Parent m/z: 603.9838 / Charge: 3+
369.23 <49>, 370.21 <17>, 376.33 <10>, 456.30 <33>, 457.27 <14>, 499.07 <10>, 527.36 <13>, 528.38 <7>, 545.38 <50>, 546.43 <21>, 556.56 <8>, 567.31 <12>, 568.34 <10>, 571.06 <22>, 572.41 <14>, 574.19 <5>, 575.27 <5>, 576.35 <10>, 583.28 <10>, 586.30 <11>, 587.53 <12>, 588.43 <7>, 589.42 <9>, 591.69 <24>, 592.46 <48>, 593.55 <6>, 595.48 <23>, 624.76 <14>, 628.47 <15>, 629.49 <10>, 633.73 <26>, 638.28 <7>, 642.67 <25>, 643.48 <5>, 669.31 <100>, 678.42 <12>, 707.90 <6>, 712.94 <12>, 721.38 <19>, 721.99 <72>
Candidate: [TMT6plex]-MALPPQEDATASPPR (0.90)
Chemical formula: C75[13C]4H129N20[15N]O25S; Mass error: +0.1 ppm; Bonds covered: 7 of 14; Protein match: Serine/arginine repetitive matrix protein 2 (SRRM2, Q9UQ35); Location: 1168-1182; Organism: Homo sapiens; Observed mass: 1808.930 Da; Order taken from the database: M1-L3, P4-E7, P13-R15
Interpreted peaks:
545.38 b3
369.23 y3
456.30 y4
642.67 b10++
546.43 b3 iso1
721.38 b12++ or b5-H2O
370.21 y3 iso1
628.47 y6
527.36 y5
499.07 b7++
556.56 b8++

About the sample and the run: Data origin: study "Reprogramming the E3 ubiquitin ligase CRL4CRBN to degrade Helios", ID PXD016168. The origin of the sample is Homo sapiens. Experimental condition: run type: fraction series; strain: Jurkat; material: cells; health: T-cell acute lymphoblastic leukemia cell line; time: 4 hours; tmt channels: vehicle (DMSO) x3, ALV1 1 µM, ALV2 1 µM; fraction: 11. Protease used: trypsin. The instrument was Orbitrap Fusion Lumos, and the fragmentation method was CID. Fragment tolerance: 0.5 m/z.